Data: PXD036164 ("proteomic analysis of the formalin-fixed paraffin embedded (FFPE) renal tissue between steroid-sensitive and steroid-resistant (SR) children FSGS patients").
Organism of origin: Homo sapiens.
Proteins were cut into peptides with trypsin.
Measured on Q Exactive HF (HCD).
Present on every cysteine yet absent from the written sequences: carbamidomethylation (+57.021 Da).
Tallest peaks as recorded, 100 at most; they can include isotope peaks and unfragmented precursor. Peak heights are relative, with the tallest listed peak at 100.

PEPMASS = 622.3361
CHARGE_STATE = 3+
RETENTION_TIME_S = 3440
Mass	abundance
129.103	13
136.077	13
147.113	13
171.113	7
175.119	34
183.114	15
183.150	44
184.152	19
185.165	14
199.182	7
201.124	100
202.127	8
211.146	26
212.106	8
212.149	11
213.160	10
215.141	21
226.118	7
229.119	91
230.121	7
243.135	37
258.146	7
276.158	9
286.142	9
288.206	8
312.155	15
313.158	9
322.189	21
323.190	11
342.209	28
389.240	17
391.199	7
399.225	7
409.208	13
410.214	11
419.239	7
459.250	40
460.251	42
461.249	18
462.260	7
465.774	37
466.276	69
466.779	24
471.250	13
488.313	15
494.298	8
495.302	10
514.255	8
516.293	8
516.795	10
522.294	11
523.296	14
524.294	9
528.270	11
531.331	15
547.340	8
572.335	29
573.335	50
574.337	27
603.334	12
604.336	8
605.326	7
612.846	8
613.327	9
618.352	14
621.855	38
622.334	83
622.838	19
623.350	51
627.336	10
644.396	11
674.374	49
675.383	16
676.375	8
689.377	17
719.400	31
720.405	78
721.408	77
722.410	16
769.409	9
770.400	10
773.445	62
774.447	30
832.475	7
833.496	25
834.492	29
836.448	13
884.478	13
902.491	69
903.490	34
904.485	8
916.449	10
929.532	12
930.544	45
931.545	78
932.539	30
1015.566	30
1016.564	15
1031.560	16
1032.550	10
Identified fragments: 147.113 = y1; 462.260 = y4; 618.352 = y6; 689.377 = y7; 836.448 = y8; 211.146 = b2; 769.409 = b8; 916.449 = b9; 129.103 = y1-H2O; 931.545 = y9-H2O; 466.276 = y9-H2O(2+); 183.150 = a2; 622.334 = prec(3+); 466.779 = y9-H2O(2+) iso1
Match: LPGISETAM[+15.9949]IFAGVDVTK
Reliability: 90%
Mods: oxidation on M9; Molecular formula: C83H137N19O27S; Monoisotopic mass: 1863.9652 Da; Precursor mass error: +11.4 ppm; Explained intensity: 18%; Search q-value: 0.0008; Observed mass: 1863.986 Da; Stretches of unproven order: L1-P2, G3-A8, G13-V14, D15-T17